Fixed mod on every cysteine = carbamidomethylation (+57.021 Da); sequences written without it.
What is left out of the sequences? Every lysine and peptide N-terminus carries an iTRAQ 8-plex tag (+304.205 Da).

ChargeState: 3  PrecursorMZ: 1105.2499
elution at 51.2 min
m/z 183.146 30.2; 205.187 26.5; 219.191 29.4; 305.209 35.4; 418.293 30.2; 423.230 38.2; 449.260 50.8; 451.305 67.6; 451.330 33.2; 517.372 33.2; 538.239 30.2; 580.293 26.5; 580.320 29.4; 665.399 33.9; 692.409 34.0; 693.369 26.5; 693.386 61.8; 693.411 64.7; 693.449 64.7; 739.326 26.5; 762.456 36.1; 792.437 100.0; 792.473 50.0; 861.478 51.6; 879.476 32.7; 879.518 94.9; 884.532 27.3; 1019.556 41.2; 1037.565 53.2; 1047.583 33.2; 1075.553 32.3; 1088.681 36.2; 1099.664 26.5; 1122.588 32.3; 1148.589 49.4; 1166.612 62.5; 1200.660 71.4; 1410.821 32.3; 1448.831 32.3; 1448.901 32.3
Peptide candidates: {"GSMLVSWTPPLDNGGSPITGYWLEK": "very likely, 90%"}
Modified residues: only the fixed ones; Calculated monoisotopic mass: 3312.7314 Da; Precursor mass error: -1.1 ppm; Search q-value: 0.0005; Source protein: Titin (TTN, A0ABI8A553); Position in protein: 17756-17780; Stretches of unproven order: G1-S2, W7-T8, P9-S16, P17-I18, T19-Y21, L23-K25
Matched peaks: 305.209: intact tag, 449.260: b2+, 580.293: b3+, 693.386: b4+, 693.449: y3+, 792.473: b5+, 861.478: b6-H2O+, 879.476: b6+, 879.518: y4+, 1148.589: b8-H2O+, 1166.612: b8+, 1200.660: y7+, 1410.821: y9+

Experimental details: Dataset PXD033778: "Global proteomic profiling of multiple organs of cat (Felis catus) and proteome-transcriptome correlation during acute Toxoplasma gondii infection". The material is from Felis catus. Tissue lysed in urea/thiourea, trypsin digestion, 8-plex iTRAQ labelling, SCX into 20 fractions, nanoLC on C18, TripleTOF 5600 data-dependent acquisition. Conditions of this sample: time: 7 days post-infection. The digest was prepared with trypsin. What were the spectra measured on? TripleTOF 5600.